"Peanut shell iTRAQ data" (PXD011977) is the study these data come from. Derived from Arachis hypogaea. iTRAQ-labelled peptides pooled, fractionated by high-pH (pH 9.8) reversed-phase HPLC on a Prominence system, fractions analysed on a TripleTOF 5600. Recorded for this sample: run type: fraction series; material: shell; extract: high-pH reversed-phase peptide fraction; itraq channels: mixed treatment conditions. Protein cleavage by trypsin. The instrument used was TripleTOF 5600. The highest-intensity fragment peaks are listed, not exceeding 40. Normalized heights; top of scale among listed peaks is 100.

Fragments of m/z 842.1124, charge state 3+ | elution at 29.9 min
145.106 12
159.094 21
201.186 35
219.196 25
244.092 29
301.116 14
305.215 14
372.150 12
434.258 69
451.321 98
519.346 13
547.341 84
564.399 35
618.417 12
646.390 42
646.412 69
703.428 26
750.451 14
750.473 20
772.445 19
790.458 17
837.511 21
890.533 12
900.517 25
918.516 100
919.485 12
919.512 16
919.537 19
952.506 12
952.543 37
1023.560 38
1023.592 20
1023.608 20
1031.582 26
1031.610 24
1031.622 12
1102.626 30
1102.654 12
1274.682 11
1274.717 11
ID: [iTRAQ8plex]-ELVGSQIAGDQVAN[Deamidated]SWIK[iTRAQ8plex]
Confidence: 0.99
Chemical formula: C98[13C]14H182N28[15N]2O35; Calculated mass: 2523.3794 Da; Matched intensity: 73%; Backbone bonds with an ion: 15 of 17; Precursor neutral mass: 2523.315 Da; Order not shown by the fragments: G9-D10, Q11-V12
Fragment annotation: imm. W 159.094 | internal-DQ 244.092 | internal-GDQ 301.116 | whole tag 305.215 | internal-AGDQ 372.150 | b1 434.258 | y1 451.321 | a2 519.346 | b2 547.341 | y2 564.399 | a3 618.417 | b3 646.412 | b4 703.428 | y3 750.473 | b5-H2O 772.445 | b5 790.458 | y4 837.511 | a6 890.533 | b6-H2O 900.517 | b6 918.516 | b6 iso1 919.512 | y5 952.543 | y6 1023.592 | b7 1031.610 | b8 1102.654 | b10 1274.682